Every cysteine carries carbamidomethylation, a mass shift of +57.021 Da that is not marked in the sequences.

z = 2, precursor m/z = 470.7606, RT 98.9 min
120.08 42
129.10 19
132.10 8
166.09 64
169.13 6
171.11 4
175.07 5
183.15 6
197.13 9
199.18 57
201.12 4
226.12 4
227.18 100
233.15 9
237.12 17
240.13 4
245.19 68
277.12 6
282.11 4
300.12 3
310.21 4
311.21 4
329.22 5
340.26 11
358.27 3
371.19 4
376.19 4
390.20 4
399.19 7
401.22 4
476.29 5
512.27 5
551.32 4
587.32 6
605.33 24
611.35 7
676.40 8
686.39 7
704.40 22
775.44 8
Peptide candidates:
- KSIFEVAF (0.98)
Mods: none | Molecular formula: C46H69N9O12 | Monoisotopic mass: 939.5066 Da | Explained intensity: 36% | Source protein: Gap junction alpha-1 protein (GJA1, P17302) | Location: 162-169 | Species: Homo sapiens
Labelled peaks:
120.08,imm. F
166.09,y1
237.12,y2
311.21,b3-H2O
329.22,b3
376.19,internal-FEV
390.20,internal-IFE
476.29,b4
587.32,b5-H2O
605.33,b5
686.39,b6-H2O
704.40,b6
775.44,b7

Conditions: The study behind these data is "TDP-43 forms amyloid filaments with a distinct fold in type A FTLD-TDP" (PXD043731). The specimen is from Homo sapiens. Digestion of the proteins employed chymotrypsin. The measurements used Orbitrap Eclipse as the mass spectrometer and HCD for fragmentation.